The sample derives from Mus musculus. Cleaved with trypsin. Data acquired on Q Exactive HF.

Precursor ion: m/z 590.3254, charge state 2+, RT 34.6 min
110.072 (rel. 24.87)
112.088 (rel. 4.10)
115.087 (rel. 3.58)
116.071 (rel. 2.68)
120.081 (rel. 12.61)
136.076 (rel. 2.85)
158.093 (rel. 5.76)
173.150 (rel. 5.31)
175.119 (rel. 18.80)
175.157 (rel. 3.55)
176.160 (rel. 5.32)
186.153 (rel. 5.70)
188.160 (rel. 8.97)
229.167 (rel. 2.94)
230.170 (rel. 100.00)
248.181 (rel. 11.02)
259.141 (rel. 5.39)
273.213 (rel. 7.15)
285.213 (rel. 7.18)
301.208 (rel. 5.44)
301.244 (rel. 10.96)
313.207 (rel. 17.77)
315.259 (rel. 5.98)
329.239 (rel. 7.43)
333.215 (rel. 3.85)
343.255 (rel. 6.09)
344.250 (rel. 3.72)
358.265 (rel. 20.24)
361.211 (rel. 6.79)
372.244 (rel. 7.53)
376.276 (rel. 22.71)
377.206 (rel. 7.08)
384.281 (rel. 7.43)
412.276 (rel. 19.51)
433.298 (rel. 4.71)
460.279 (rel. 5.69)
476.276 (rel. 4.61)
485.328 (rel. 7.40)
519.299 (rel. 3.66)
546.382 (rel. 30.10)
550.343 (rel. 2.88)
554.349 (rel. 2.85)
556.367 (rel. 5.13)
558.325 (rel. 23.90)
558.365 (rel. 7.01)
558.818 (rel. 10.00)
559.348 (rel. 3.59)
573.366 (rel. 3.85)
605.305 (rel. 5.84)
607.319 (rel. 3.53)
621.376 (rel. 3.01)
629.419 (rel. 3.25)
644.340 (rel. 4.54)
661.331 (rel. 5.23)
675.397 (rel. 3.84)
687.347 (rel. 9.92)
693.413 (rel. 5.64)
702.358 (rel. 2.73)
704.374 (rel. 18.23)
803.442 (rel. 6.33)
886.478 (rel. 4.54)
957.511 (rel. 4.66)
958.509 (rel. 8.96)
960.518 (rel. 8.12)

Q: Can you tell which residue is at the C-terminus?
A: R, arginine.

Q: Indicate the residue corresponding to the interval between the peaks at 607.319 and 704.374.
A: The residue matching the gap of 97.055 is proline (P), residue mass 97.053.

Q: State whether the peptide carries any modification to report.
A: Yes. Modification list: a TMT 6/10/11-plex tag on the N-terminus and oxidation on M1.

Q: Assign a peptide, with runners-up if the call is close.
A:
  (tmt)-M(ox)VPPSFTR, very high

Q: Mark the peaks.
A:
whole tag	230.170
p-CH4SO++	558.325
b2-CH4SO	412.276
y1	175.119
y6	704.374
imm. F	120.081
y6-NH3	687.347
b1	377.206
y7	803.442
y1-NH3	158.093
b5-CH4SO	693.413
y2-NH3	259.141
b2	476.276
b6-H2O	886.478
imm. R-NH3	112.088
y5	607.319

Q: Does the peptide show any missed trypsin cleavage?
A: None were missed.

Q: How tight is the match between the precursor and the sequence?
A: The m/z should be 590.3233 in theory, so the error is +3.5 ppm.

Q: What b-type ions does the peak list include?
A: b1 and b2.

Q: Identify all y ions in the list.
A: y1, y5, y6 and y7.